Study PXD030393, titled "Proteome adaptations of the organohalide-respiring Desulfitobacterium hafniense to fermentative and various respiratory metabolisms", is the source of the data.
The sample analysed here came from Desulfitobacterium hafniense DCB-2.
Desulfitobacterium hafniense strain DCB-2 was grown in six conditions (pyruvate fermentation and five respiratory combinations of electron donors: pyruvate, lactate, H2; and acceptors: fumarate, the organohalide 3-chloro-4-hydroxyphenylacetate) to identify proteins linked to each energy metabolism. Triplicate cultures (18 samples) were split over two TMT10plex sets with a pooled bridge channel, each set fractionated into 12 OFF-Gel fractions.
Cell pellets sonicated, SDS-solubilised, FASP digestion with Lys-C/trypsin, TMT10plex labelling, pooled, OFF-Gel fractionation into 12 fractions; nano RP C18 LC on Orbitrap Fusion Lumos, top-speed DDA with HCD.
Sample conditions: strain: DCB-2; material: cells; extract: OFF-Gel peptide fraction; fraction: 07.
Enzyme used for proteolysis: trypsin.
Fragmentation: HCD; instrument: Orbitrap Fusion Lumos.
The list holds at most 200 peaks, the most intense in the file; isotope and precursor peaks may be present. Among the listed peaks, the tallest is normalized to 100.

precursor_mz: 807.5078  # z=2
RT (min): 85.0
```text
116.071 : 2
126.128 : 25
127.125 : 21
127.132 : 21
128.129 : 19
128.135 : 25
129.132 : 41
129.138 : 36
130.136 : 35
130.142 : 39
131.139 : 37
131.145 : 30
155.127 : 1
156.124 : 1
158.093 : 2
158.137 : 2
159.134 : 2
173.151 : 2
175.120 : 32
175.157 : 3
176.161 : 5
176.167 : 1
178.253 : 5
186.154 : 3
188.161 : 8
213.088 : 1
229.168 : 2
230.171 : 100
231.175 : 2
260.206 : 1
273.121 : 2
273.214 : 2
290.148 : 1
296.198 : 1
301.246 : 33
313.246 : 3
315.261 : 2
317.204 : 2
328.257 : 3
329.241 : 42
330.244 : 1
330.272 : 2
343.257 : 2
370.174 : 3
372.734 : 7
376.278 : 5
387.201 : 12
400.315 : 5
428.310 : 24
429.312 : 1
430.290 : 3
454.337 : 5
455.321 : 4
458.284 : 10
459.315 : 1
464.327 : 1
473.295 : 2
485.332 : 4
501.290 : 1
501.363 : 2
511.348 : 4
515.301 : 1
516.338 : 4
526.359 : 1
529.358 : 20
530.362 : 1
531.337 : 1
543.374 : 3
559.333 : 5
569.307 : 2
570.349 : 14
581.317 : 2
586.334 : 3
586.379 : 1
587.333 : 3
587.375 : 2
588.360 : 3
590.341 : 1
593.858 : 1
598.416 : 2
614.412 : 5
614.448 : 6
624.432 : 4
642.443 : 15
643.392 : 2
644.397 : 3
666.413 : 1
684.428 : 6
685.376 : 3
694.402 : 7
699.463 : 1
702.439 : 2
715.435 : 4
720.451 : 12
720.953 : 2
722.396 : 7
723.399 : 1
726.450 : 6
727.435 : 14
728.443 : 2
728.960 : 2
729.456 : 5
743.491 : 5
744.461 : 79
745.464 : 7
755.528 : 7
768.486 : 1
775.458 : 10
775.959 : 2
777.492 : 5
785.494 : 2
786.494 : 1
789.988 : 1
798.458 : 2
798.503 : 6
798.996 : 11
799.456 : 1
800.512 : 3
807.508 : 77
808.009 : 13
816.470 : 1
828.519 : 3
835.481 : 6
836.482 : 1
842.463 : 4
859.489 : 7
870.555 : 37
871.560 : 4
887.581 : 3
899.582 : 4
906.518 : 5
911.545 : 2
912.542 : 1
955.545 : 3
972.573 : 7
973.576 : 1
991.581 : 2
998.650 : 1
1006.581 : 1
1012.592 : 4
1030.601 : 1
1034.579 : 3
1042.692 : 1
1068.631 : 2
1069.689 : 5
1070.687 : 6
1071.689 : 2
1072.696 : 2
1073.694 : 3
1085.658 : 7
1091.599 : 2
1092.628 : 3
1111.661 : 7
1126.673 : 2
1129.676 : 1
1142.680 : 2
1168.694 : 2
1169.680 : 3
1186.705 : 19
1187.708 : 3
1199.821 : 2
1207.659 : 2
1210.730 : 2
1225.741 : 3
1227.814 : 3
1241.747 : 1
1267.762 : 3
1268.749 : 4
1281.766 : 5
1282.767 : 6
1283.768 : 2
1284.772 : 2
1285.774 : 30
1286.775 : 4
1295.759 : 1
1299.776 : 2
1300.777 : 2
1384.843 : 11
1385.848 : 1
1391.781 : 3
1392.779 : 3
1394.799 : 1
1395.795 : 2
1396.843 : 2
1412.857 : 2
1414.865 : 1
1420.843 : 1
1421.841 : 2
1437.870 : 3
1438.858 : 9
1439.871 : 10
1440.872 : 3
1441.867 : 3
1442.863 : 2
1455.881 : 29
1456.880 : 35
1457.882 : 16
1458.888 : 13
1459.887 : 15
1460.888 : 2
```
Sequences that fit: {"[+229.1629]-VVTLLDK[+229.1629]PDR": "99%"}
PTMs: a TMT 6/10/11-plex tag on the N-terminus and a TMT 6/10/11-plex tag on K7 | Precursor mass error: +5.7 ppm | Intensity explained: 69% | Bonds covered: 9 of 9 | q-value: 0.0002 | Taxon: Desulfitobacterium hafniense | Stretches of unproven order: none
Fragment ions:
y1 175.12
y2 290.15
y3 387.20
y4 744.46
y5 859.49
y6 972.57
y7 1085.66
y8 1186.71
y8²⁺ 593.86
y9 1285.77
y9²⁺ 643.39
b1 329.24
b2 428.31
b3 529.36
b4 642.44
b5 755.53
b6 870.56
b7 1227.81
b7²⁺ 614.41
b9²⁺ 720.45
y1-NH3 158.09
y2-NH3 273.12
y3-NH3 370.17
y4-H2O 726.45
y4-NH3 727.44
y5-NH3 842.46
y6-NH3 955.55
y7-NH3 1068.63
y8-H2O 1168.69
y8-NH3 1169.68
y9-H2O 1267.76
y9-NH3 1268.75
b3-H2O 511.35
b4-H2O 624.43
a1 301.25
a2 400.32
a3 501.36
a4 614.45
a7 1199.82
precursor-H2O²⁺ 798.50
precursor-NH3²⁺ 799.00
precursor²⁺ 807.51
internal-PD 213.09
internal-K[+229.1629]P 455.32
internal-DK[+229.1629] 473.30
internal-DK[+229.1629]P 570.35
internal-LDK[+229.1629] 586.38
internal-DK[+229.1629]PD 685.38
internal-LLDK[+229.1629] 699.46
intact tag 230.17
tag reporter 126.13
tag reporter 127.13
tag reporter 127.13
tag reporter 128.13
tag reporter 128.14
tag reporter 129.13
tag reporter 129.14
tag reporter 130.14
tag reporter 130.14
tag reporter 131.14
tag reporter 131.15
intact tag M+1 231.18
b1 M+1 330.24
b2 M+1 429.31
b3 M+1 530.36
b9²⁺ M+1 720.95
y4-NH3 M+1 728.44
y4 M+1 745.46
precursor²⁺ M+1 808.01
b6 M+1 871.56
y6 M+1 973.58
y8 M+1 1187.71
y9 M+1 1286.78